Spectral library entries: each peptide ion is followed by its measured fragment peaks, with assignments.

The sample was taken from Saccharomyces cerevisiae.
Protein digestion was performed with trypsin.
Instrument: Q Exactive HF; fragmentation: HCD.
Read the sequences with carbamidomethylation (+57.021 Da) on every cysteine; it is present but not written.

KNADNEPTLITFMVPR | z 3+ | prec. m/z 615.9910
129.102: 369
130.087: 116
136.076: 439
137.060: 150
141.066: 80
147.113: 165
155.082: 89
158.093: 111 [y1-NH3]
160.043: 82
167.070: 117
169.134: 120
171.113: 108
172.116: 171
173.130: 205
175.119: 359 [y1]
181.098: 181
185.165: 82
187.145: 210
189.091: 86
197.128: 322
199.108: 79
199.181: 95
201.124: 160
203.120: 98
213.091: 587
215.138: 207
217.137: 357
221.128: 203
225.092: 384
225.124: 297
228.101: 108
242.149: 196
243.131: 163 [y4-NH3 2+]
244.093: 349
244.165: 117
245.131: 91
249.123: 227
252.036: 79
255.145: 453 [y2-NH3]
261.157: 125
272.172: 332 [y2]
319.133: 999
340.150: 144
357.176: 439
359.152: 177
371.241: 165 [y3]
380.162: 104 [int(TFM)]
486.222: 90
502.279: 376 [y4]
575.321: 116
598.218: 179
649.348: 363 [y5]
655.273: 129 [b6-NH3]
672.293: 223 [b6]
748.863: 79
750.400: 588 [y6]
806.452: 111
852.393: 219 [b8-H2O]
853.381: 141 [b8-NH3]
863.481: 232 [y7]
870.399: 106 [b8]
878.461: 80
903.512: 124
983.476: 119 [b9]
Match confidence: 99%

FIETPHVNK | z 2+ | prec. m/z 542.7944
84.045: 62 [immonium E-H2O]
84.081: 328 [immonium K-NH3]
86.097: 955 [immonium L/I]
101.072: 57
102.056: 51 [immonium E]
104.053: 223
107.050: 40
110.072: 170 [immonium H]
112.088: 56
120.081: 999 [immonium F]
122.061: 35
129.103: 344 [y1-H2O]
130.087: 105 [y1-NH3]
136.076: 106
142.069: 93
147.113: 179 [y1]
158.093: 48
169.134: 33
175.119: 180
185.165: 89
186.087: 51
187.090: 211
190.072: 38
199.107: 33 [int(TP)]
207.126: 64 [int(PH-CO)]
209.141: 42 [int(HV-CO)]
226.118: 46
233.165: 545 [a2]
234.144: 63
235.093: 123
235.119: 289 [int(PH)]
237.135: 68 [int(HV)]
244.130: 129 [y2-NH3]
244.166: 82
261.158: 132 [b2]
263.089: 48
273.119: 43
317.218: 37
331.198: 239
334.188: 69 [int(PHV)]
359.170: 71
360.224: 81 [y3]
419.206: 38
437.217: 36
447.199: 74
451.207: 37
460.218: 35
465.211: 76 [int(ETPH)]
466.221: 46
475.228: 43
475.726: 43
481.235: 36
481.733: 42
490.235: 60
496.239: 38
496.735: 45
497.292: 65 [y4]
505.242: 43
525.200: 38
564.282: 45
594.337: 152 [y5]
621.303: 72
806.415: 33 [b7-H2O]
824.434: 50 [b7]
Match confidence: 99%

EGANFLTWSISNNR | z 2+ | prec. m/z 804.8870
119.049: 26
120.080: 382 [immonium F]
129.102: 110
130.086: 59
136.075: 68
137.059: 34
147.112: 97
158.092: 30 [y1-NH3]
159.091: 37 [immonium W]
169.060: 29 [b2-H2O]
173.128: 30
175.036: 39
175.118: 85 [y1]
186.087: 55
187.071: 49 [b2]
197.127: 38
199.072: 30
201.122: 39
212.102: 29
213.090: 731
216.096: 26
217.097: 67
223.107: 74
225.090: 412
234.122: 41
240.097: 38 [b3-H2O]
243.105: 41
245.091: 31
245.129: 37
251.101: 39
255.107: 27
258.143: 26
260.195: 37
262.118: 67
272.134: 26 [y2-NH3]
288.132: 41
302.454: 26
309.116: 58
319.131: 999
327.127: 40
342.131: 26
345.101: 29
347.127: 26
354.139: 69 [b4-H2O]
373.280: 29
386.174: 26 [y3-NH3]
413.160: 29
456.184: 65
458.184: 32
473.210: 36 [y4-NH3]
474.196: 48
490.234: 81 [y4]
501.209: 88 [b5-H2O]
504.316: 36
569.264: 27
603.317: 38 [y5]
690.349: 144 [y6]
775.257: 48
787.245: 38
876.429: 154 [y7]
977.477: 235 [y8]
1090.561: 125 [y9]
1091.548: 37
1237.637: 50 [y10]
Match confidence: 99%

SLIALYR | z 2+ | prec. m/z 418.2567
58.066: 26
60.045: 39 [a1]
69.071: 26
70.066: 101
72.081: 166
74.061: 44
83.061: 44
84.045: 67
84.082: 79
86.097: 999 [immonium L/I]
87.056: 43
88.040: 26
101.072: 25
102.056: 23
107.050: 117
110.072: 130
112.088: 34 [immonium R-NH3]
116.071: 28
120.081: 235
122.061: 78
128.107: 24
129.103: 87
130.065: 22
130.087: 51
135.044: 23
136.076: 265 [immonium Y]
143.118: 30
147.045: 26
147.113: 93
157.134: 61 [int(IA-CO)]
158.093: 59 [y1-NH3]
159.092: 72
164.071: 27
173.129: 393 [a2]
175.119: 240 [y1]
185.129: 43 [int(IA)]
196.145: 38
197.128: 33
199.181: 43
201.124: 77 [b2]
206.092: 101
213.091: 69
220.155: 51
224.092: 49
230.129: 51
231.113: 32
247.109: 37
249.160: 41
260.197: 27
262.151: 43
265.120: 27
279.100: 25
297.111: 25
317.219: 51
321.157: 48 [y2-NH3]
346.184: 26
401.154: 39
430.304: 30
448.231: 34
451.270: 23 [y3]
459.246: 26
522.304: 80 [y4]
561.317: 36
635.388: 66 [y5]
Match confidence: 95%

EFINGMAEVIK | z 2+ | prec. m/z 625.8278
87.056: 53 [immonium N]
87.101: 81
102.056: 117 [a1]
104.054: 96 [immonium M]
107.050: 60
110.072: 76
120.081: 586 [immonium F]
122.061: 52
129.103: 338 [y1-H2O]
130.086: 192 [y1-NH3]
136.076: 233
141.103: 65
144.081: 105
147.113: 381 [y1]
155.118: 54
157.134: 50
169.098: 52
171.092: 50
172.073: 63 [int(NG)]
173.129: 183
175.120: 79
183.114: 76
186.091: 100
189.070: 47 [int(GM)]
189.088: 138
200.140: 115 [int(IN-CO)]
201.088: 166 [int(AE)]
201.124: 89 [int(EV-CO)]
204.103: 56
205.048: 115
215.139: 51
217.082: 179
219.430: 348
219.456: 67
228.136: 74 [int(IN)]
229.118: 53 [int(EV)]
231.113: 448
233.166: 69
248.162: 80
249.124: 999 [a2]
259.110: 125 [b2-H2O]
260.110: 50
260.197: 208 [y2]
277.119: 280 [b2]
286.085: 52
300.155: 146 [int(AEV)]
303.111: 170 [int(NGM)]
332.128: 52 [int(MAE)]
347.132: 76
357.125: 60
359.266: 140 [y3]
374.152: 70 [int(NGMA)]
389.151: 112 [int(GMAE)]
460.222: 46
486.167: 140
488.311: 83 [y4]
503.196: 95
543.259: 93 [b5-H2O]
559.345: 101 [y5]
585.236: 64
602.263: 51
747.406: 141 [y7]
844.428: 63 [y8-NH3]
861.452: 187 [y8]
Match confidence: 99%

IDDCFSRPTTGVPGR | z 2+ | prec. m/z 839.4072
116.071: 71
120.081: 168 [immonium F]
122.072: 134
127.087: 127 [int(PG-CO)]
129.103: 250
130.087: 77
133.043: 96 [immonium C(cam)]
133.061: 74
136.076: 136
147.113: 119
155.082: 130 [int(PG)]
158.093: 170 [y1-NH3]
171.077: 99
171.113: 103
172.108: 217
175.119: 726 [y1]
201.125: 72 [a2]
213.091: 714
215.116: 123 [y2-NH3]
216.098: 70
229.119: 113 [b2]
269.162: 160
276.066: 114 [int(DC)]
279.110: 85
280.112: 91 [int(CF-CO)]
308.108: 73 [int(CF)]
312.167: 831 [y3-NH3]
329.194: 689 [y3]
344.146: 130 [b3]
358.211: 82
361.173: 75
391.093: 87 [int(DDC)]
413.170: 76
428.255: 110
456.246: 80 [int(PTTGV)]
485.286: 149 [y5]
491.268: 82
504.177: 81 [b4]
586.331: 81 [y6]
645.820: 90
658.837: 77 [y12-H2O 2+]
667.837: 914 [y12 2+]
716.839: 72 [y13-NH3 2+]
725.351: 999 [y13 2+]
740.406: 111
784.433: 949 [y8]
817.393: 154
830.397: 159 [precursor-H2O 2+]
894.384: 149 [b7]
923.512: 91 [y9-NH3]
978.496: 148
1006.474: 96
1010.541: 278 [y10-NH3]
1093.518: 138
1121.510: 73
1157.605: 106 [y11-NH3]
1250.552: 201 [b11]
1321.623: 522 [a12]
1349.618: 227 [b12]
1350.639: 114
1447.806: 80
1475.693: 82
1504.687: 78
1521.697: 78
Match confidence: 99%